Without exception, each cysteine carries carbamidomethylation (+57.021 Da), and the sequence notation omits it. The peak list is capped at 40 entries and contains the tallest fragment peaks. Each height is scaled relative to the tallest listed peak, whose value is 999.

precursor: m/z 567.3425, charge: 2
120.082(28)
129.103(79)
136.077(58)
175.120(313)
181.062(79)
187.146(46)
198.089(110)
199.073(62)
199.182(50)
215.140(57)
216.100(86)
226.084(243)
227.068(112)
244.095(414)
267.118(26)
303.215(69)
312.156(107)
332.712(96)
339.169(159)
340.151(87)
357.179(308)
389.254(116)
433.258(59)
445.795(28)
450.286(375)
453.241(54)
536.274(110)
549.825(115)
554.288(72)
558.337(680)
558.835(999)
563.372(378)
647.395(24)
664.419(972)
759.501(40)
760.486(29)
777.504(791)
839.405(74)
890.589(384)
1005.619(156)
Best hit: QDILTIFKR
Chance of being right: 0.99
Chemical formula: C52H88N14O14; Mass error: +8.8 ppm; Intensity explained: 76%; Cleavages seen: 8 of 8; Protein match: ADP-ribosylation factor GTPase-activating protein 3 (ARFGAP3, Q9NP61); Residues: 7-15; Neutral mass: 1132.670 Da; Residues the ladder does not order: none
Peak assignments: 664.419 is y5 | 777.504 is y6 | 558.337 is parent-H2O++ | 244.095 is b2 | 890.589 is y7 | 563.372 is y4 | 450.286 is y3 | 175.120 is y1 | 357.179 is b3 | 226.084 is b2-H2O | 339.169 is b3-H2O | 1005.619 is y8 | 389.254 is y6++ | 227.068 is b2-NH3 | 332.712 is y5++ | 340.151 is b3-NH3 | 216.100 is a2 | 554.288 is b5-NH3 | 303.215 is y2 | 433.258 is y3-NH3 | 215.140 is internal LT | 453.241 is b4-NH3 | 187.146 is internal LT-CO | 445.795 is y7++ | 120.082 is Imm-F | 647.395 is y5-NH3

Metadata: Sample organism: Homo sapiens. For digestion, trypsin was used. Fragmentation by HCD.